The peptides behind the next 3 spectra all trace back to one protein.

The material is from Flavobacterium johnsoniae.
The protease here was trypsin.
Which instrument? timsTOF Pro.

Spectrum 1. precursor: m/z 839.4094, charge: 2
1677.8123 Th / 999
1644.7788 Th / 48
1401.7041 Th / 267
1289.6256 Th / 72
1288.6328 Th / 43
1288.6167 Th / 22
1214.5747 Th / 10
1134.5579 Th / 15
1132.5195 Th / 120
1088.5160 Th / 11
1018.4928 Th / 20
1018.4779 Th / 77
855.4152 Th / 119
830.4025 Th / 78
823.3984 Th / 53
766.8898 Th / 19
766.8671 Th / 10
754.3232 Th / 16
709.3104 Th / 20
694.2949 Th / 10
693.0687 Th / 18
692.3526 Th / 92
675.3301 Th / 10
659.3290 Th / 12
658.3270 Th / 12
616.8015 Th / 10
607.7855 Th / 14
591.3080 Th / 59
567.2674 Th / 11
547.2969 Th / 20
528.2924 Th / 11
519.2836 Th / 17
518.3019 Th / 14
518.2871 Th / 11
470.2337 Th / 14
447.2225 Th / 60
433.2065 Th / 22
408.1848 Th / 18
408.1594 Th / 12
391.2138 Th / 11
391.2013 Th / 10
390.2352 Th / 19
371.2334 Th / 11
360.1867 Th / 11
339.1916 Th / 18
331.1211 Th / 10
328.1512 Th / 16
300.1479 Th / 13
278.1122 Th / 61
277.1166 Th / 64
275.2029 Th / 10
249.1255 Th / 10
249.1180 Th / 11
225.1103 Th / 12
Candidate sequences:
1) FELGVNYYTSNDKK: 99%
Explained peaks:
y_2+ +KK: 275.2029
y_3+ +D: 390.2352
y_5+ +SN: 591.3080
y_6+ +T: 692.3526
y_7+ +Y: 855.4152
y_8+ +Y: 1018.4779
y_9+ +N: 1132.5195
y_11+ +GV: 1288.6167
y_12+ +L: 1401.7041
b_2+ +FE: 277.1166
b_4+ +LG: 447.2225
b_7+ +VNY: 823.3984
y_6-NH3+: 675.3301
y_10-NH3+: 1214.5747
y_10-NH3++: 607.7855
a_2+: 249.1255
parent-H2O++: 830.4025
parent+: 1677.8123

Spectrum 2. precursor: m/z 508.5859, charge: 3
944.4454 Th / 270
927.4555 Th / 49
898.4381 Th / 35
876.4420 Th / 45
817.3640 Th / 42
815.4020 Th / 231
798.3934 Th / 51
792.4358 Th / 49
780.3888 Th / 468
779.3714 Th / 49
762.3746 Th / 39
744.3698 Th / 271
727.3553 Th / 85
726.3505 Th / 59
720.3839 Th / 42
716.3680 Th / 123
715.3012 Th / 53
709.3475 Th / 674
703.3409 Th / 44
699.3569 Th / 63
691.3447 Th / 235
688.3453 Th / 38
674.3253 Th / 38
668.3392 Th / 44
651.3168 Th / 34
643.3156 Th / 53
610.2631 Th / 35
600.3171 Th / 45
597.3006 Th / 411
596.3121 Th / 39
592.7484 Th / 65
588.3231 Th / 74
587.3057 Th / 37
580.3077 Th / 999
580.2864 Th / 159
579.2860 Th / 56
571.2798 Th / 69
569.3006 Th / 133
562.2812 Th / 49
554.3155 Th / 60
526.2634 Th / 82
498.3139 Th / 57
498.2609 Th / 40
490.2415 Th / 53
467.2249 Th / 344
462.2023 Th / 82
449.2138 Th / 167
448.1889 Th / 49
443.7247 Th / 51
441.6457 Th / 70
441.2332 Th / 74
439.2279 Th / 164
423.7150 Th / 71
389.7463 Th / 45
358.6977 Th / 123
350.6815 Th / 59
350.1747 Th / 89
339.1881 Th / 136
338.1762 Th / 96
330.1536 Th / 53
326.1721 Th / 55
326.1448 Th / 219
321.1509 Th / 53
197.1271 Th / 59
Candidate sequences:
1) TSHLSAFAELEYR: 99%
Explained peaks:
y_2+ +YR: 338.1762
y_3+ +E: 467.2249
y_4+ +L: 580.3077
y_5+ +E: 709.3475
y_6+ +A: 780.3888
y_7+ +F: 927.4555
y_11++: 668.3392
b_3+ +TSH: 326.1448
b_4+ +L: 439.2279
b_5+ +S: 526.2634
b_6+ +A: 597.3006
b_7+ +F: 744.3698
b_8+ +A: 815.4020
b_9+ +E: 944.4454
y_2-NH3+: 321.1509
y_3-H2O+: 449.2138
y_5-H2O+: 691.3447
y_6-H2O+: 762.3746
y_12-NH3++: 703.3409
b_6-H2O+: 579.2860
b_7-H2O+: 726.3505
a_6+: 569.3006
a_7+: 716.3680

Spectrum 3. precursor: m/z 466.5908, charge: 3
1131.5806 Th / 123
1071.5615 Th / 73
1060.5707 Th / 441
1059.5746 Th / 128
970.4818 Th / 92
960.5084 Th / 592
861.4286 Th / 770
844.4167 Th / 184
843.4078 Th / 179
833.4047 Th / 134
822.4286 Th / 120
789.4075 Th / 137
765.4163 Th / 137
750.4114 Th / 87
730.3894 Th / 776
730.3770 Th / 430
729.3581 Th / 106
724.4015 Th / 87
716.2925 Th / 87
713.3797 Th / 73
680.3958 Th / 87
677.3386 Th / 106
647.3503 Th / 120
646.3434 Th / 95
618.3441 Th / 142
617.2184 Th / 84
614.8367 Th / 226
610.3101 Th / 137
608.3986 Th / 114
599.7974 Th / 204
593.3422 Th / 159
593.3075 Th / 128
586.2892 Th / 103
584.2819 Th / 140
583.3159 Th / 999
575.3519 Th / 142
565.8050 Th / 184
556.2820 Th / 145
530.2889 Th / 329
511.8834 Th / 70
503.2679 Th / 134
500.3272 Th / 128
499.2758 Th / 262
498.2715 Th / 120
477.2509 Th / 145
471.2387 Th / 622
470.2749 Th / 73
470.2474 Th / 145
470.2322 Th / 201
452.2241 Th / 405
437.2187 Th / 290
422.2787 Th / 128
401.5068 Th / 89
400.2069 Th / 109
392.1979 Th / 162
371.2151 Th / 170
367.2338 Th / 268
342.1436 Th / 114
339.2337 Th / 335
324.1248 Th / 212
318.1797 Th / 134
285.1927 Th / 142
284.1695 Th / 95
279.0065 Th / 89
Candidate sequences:
1) VAPAVVMFLGEHK: 99%
Explained peaks:
y_2+ +HK: 284.1695
y_4+ +GE: 470.2322
y_5+ +L: 583.3159
y_6+ +F: 730.3894
y_7+ +M: 861.4286
y_8+ +V: 960.5084
y_9+ +V: 1059.5746
y_9++: 530.2889
y_10++ +A: 565.8050
y_4-H2O+: 452.2241
y_7-H2O+: 843.4078
y_7-NH3+: 844.4167
FLG internal: 318.1797
PAVV internal: 367.2338
MFL internal: 392.1979
VVMF internal: 477.2509
PAVVM internal: 498.2715

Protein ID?
Outer membrane protein beta-barrel domain-containing protein (Fjoh_1311, A5FKD0).

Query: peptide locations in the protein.
FELGVNYYTSNDKK (95-108), VAPAVVMFLGEHK (137-149), TSHLSAFAELEYR (216-228).

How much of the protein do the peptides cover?
Of the 308 residues in the protein, the peptides cover 40, or 13%.